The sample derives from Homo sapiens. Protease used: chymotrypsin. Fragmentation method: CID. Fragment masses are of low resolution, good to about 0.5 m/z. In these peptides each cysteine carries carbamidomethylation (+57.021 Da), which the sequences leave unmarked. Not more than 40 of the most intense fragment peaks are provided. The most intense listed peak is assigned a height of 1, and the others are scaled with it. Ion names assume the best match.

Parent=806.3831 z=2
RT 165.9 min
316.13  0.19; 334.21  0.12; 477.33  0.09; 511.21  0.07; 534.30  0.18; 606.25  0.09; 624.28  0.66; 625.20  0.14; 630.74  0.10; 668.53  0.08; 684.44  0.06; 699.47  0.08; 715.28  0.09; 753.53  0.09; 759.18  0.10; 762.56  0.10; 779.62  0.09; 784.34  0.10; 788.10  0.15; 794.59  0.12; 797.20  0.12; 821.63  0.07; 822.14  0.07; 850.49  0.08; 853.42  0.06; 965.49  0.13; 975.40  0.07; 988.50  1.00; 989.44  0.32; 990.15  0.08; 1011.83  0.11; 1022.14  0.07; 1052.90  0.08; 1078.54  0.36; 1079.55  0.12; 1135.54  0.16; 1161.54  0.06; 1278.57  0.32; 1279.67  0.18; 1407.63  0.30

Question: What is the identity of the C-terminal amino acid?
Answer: W, tryptophan.

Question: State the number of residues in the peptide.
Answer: Its length is 13 residues.

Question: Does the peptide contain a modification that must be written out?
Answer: No reportable modification.

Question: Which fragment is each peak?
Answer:
  334.21 y2
  534.30 y4
  762.56 y6
  988.50 y8
  1135.54 y9
  477.33 b4
  624.28 b5
  850.49 b7
  965.49 b8
  1078.54 b9
  1278.57 b11
  1407.63 b12
  316.13 y2-H2O
  606.25 b5-H2O
  1161.54 b10-H2O
  797.20 precursor-H2O^2+
  625.20 b5 isotope
  989.44 y8 isotope
  1079.55 b9 isotope
  1279.67 b11 isotope

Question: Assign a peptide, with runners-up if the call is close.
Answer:
1. ITDFFPEDITVEW (very high, 99%)

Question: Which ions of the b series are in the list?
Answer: b4, b5, b7, b8, b9, b11 and b12.

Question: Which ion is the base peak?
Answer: You are looking at y8 at m/z 988.50, which corresponds to the last 8 residues (PEDITVEW), charge 1+.